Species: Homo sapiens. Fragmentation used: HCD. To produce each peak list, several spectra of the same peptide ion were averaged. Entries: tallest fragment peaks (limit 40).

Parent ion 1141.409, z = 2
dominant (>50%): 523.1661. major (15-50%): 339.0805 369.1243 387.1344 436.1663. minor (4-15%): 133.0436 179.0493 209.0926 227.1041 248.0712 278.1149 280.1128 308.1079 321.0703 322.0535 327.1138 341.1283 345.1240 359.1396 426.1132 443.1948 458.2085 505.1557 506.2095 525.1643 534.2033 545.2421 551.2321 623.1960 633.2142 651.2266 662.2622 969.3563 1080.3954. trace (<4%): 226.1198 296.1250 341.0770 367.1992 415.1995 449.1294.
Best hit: [Acetyl]-TTC[Carbamidomethyl]FQPTC[Carbamidomethyl]VSSC[Carbamidomethyl]C[Carbamidomethyl]QPSC[Carbamidomethyl]C[Carbamidomethyl]
ID confidence: fairly high, 90%
Also possible: none
Calculated mass: 2280.8037 Da | Residues whose order the peaks leave open: T1-C13
Ion assignments: 133.0436 [immonium C(cam)]; 179.0493 [y1]; 226.1198 [int QP]; 227.1041 [b2-H2O]; 248.0712 [int SC[Carbamidomethyl]]; 280.1128 [int C[Carbamidomethyl]F-CO]; 308.1079 [int C[Carbamidomethyl]F]; 321.0703 [y2-H2O]; 327.1138 [int PSC[Carbamidomethyl]-H2O]; 339.0805 [y2]; 341.1283 [int PTC[Carbamidomethyl]-H2O]; 345.1240 [int PSC[Carbamidomethyl]]; 359.1396 [int PTC[Carbamidomethyl]]; 387.1344 [b3-H2O]; 426.1132 [y3]; 436.1663 [int C[Carbamidomethyl]FQ]; 449.1294 [int C[Carbamidomethyl]C[Carbamidomethyl]Q]; 458.2085 [int PTC[Carbamidomethyl]V]; 505.1557 [y4-H2O]; 523.1661 [y4]; 534.2033 [b4-H2O]; 545.2421 [int PTC[Carbamidomethyl]VS]; 633.2142 [y5-H2O]; 651.2266 [y5]; 662.2622 [b5-H2O]